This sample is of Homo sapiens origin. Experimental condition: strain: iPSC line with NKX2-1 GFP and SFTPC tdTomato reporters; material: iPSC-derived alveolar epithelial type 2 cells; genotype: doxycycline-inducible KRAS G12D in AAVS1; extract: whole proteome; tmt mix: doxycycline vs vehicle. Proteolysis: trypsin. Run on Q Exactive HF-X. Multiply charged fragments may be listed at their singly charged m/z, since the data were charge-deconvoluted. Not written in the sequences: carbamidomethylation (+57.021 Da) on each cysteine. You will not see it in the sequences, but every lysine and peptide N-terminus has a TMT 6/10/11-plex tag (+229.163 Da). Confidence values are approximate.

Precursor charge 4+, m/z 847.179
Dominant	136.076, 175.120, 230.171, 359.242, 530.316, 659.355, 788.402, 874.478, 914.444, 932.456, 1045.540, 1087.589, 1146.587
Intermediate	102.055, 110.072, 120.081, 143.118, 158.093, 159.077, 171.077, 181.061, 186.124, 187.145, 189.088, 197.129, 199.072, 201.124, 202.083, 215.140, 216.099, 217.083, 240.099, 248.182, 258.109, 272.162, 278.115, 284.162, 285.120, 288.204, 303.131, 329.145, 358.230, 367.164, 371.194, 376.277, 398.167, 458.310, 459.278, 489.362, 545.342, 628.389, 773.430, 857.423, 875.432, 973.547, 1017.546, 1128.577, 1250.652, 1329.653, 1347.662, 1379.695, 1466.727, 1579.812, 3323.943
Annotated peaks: 102.055 [Imm-E] | 136.076 [Imm-Y] | 158.093 [y1-NH3] | 159.077 [SA internal] | 171.077 [ST-H2O internal] | 175.120 [y1] | 187.145 [IT-CO internal] | 189.088 [ST internal] | 197.129 [IT-H2O internal] | 199.072 [ES-H2O internal] | 201.124 [LS internal] | 202.083 [NS internal] | 215.140 [IT internal] | 216.099 [TN internal] | 217.083 [ES internal] | 230.171 [tag ion] | 272.162 [GIT internal] | 278.115 [YN internal] | 285.120 [TNS-H2O internal] | 288.204 [y2] | 303.131 [TNS internal] | 358.230 [b1] | 359.242 [y3] | 458.310 [y4] | 459.278 [b2] | 530.316 [b3] | 545.342 [y5] | 659.355 [b4] | 773.430 [y7] | 788.402 [b5] | 857.423 [b6-H2O] | 874.478 [y8] | 875.432 [b6] | 914.444 [b7-H2O] | 932.456 [b7] | 973.547 [y9] | 1017.546 [a8] | 1045.540 [b8] | 1087.589 [y10] | 1128.577 [b9-H2O] | 1146.587 [b9] | 1250.652 [y11] | 1329.653 [b11-H2O] | 1347.662 [b11] | 1379.695 [y12] | 1466.727 [y13] | 1579.812 [y14]
Best hit: QTAEESGITNSASSTLLSEYNVTNNSVALR, very high, 99%
PTMs: only the fixed ones; Elemental formula: C138[13C]4H234N39[15N]O55; Theoretical neutral mass: 3384.6848 Da; Explained intensity: 85%; Protein match: Cell division cycle 5-like protein (CDC5L, Q99459); Order not fixed by the main ion series: N10-S11, A12-L16